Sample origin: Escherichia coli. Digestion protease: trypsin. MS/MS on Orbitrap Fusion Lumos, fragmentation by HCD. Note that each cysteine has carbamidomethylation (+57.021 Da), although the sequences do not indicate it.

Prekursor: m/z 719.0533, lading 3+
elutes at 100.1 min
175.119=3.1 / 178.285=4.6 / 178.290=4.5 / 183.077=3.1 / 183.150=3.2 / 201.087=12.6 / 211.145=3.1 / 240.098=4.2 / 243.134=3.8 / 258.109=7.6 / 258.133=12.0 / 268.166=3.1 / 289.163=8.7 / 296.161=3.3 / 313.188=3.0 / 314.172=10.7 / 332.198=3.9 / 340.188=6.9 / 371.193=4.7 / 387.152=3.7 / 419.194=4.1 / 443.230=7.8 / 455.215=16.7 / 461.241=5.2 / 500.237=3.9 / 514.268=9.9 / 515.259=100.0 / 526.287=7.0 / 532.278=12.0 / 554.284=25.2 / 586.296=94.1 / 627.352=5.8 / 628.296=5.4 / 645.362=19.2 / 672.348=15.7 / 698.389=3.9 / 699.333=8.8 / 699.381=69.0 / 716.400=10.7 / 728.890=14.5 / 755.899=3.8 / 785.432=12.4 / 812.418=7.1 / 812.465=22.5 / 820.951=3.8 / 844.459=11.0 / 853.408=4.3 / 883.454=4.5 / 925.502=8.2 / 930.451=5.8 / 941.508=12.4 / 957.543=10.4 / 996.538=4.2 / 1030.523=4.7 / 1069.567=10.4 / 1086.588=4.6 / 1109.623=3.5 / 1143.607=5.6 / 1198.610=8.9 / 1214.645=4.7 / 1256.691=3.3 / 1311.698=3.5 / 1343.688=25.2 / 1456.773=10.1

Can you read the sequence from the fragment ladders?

The uncharged mass of the precursor at m/z 719.0533 (3+) is 2154.138 Da.

y series, C-terminal end first, starting from the mass of water plus a proton (19.018):
y1 175.119: +156.101 = R
y2 289.163: +114.044 = N
y4 515.259: +226.096 = a gap that could be E + P
y5 586.296: +71.037 = A
y6 699.381: +113.085 = L/I
y7 812.465: +113.084 = L/I
y8 941.508: +129.043 = E
y9 1069.567: +128.059 = Q
y10 1198.610: +129.043 = E
y11 1311.698: +113.088 = L/I
From: last y ion; to: whole peptide (MH+); difference: 843.45 = an unread stretch

b ladder, starting at 1.007 for a proton, read from the N-terminus:
b2 201.087: +200.080 = a gap that could be A + E
b3 314.172: +113.085 = L/I
b4 461.241: +147.069 = F
b5 532.278: +71.037 = A
b6 645.362: +113.084 = L/I
b7 716.400: +71.038 = A
b8 844.459: +128.059 = Q
b9 957.543: +113.084 = L/I
b10 1086.588: +129.045 = E
b11 1214.645: +128.057 = Q
b12 1343.688: +129.043 = E
b13 1456.773: +113.085 = L/I

The steps fix <200.080>LFALAQLEQELLA<226.096>NR, where a mass stands for residues that they leave open. L = Leu or Ile.

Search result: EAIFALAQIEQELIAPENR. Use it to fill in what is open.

- EA: calculated 200.080, observed 200.080
- PE: calculated 226.095, observed 226.096
Whole peptide: calculated 2154.132 Da, measured 2154.138.

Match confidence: 99%
Peak labels: y1 = 175.12, b2-H2O = 183.08, b2 = 201.09, internal EQ-H2O = 240.10, internal IE = 243.13, internal EQ = 258.11, y4²⁺ = 258.13, y2 = 289.16, b3-H2O = 296.16, internal LAQ = 313.19, b3 = 314.17, internal AIF = 332.20, internal QIE = 371.19, internal EQE = 387.15, b4-H2O = 443.23, b4 = 461.24, internal IEQE = 500.24, b5-H2O = 514.27, y4 = 515.26, y9-H2O²⁺ = 526.29, b5 = 532.28, y5 = 586.30, b6-H2O = 627.35, b6 = 645.36, b7-H2O = 698.39, y6 = 699.38, b7 = 716.40, y13²⁺ = 755.90, y7 = 812.47, b8 = 844.46, y8 = 941.51, b9 = 957.54, y9 = 1069.57, b10 = 1086.59, y10 = 1198.61, b11 = 1214.65, y11 = 1311.70, b12 = 1343.69, b13 = 1456.77